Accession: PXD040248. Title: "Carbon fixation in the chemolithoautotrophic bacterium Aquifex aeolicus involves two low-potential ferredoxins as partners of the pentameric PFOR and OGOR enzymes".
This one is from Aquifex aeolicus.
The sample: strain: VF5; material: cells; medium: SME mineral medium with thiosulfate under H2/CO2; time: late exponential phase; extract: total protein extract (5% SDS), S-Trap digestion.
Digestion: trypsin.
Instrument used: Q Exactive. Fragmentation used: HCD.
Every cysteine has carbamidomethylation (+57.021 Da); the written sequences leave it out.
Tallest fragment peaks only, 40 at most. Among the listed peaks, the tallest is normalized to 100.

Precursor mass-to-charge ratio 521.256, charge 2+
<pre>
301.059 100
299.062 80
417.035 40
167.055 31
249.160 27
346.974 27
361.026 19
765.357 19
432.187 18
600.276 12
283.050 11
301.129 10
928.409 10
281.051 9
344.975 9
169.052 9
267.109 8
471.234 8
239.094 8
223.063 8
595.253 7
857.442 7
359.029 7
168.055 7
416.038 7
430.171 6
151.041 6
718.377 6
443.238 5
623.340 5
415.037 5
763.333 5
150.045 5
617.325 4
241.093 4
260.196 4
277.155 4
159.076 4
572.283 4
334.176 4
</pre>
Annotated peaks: a2 249.160; b2 277.155; b3 334.176; y3 432.187; y4 595.253; y6 765.357
ID: IYGIYHEF (prob. 0.85)
Modifications: none | Elemental formula: C52H68N10O13 | Calculated mass: 1040.4967 Da | Explained intensity: 14% | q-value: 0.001 | Taxon: Aquifex aeolicus | Cleavage: one end was not made by the enzyme | Residues the ladder does not order: I1-Y2, H6-F8